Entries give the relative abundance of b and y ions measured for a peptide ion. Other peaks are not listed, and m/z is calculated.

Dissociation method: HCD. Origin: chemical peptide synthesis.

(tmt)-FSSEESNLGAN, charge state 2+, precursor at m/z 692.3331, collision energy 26
{133.061, 31} "y1"; {204.098, 11} "y2"; {261.119, 16} "y3"; {374.203, 7} "y4"; {488.246, 3} "y5"; {680.345, 20} "b4"; {809.388, 29} "b5"; {896.420, 23} "b6"; {1010.463, 100} "b7"; {1123.547, 69} "b8";
{1180.568, 37} "b9"; {1251.605, 13} "b10"

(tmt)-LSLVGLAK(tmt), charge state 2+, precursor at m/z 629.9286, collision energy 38
{343.254, 69} "b1"; {376.276, 55} "y1"; {430.286, 57} "b2"; {447.313, 44} "y2"; {543.370, 64} "b3"; {560.397, 16} "y3"; {617.418, 100} "y4"; {642.439, 53} "b4"; {699.460, 25} "b5"; {716.487, 39} "y5";
{812.544, 20} "b6"; {829.571, 14} "y6"; {883.581, 12} "b7"; {916.603, 36} "y7"

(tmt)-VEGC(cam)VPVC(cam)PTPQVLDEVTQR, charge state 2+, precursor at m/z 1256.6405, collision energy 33
{175.119, 14} "y1"; {303.178, 4} "y2"; {329.239, 25} "b1"; {404.225, 8} "y3"; {458.281, 32} "b2"; {503.294, 10} "y4"; {515.303, 9} "b3"; {632.336, 50} "y5"; {675.333, 67} "b4"; {771.883, 1} "y13++";
{774.402, 100} "b5"; {860.447, 7} "y7"; {869.943, 3} "y15++"; {871.455, 5} "b6"; {959.516, 4} "y8"; {970.523, 19} "b7"; {1087.574, 2} "y9"; {1092.525, 2} "y19++"; {1130.554, 16} "b8"; {1184.627, 14} "y10";
{1285.675, 3} "y11"; {1328.654, 5} "b10"; {1382.727, 13} "y12"; {1542.758, 4} "y13"; {1738.879, 15} "y15"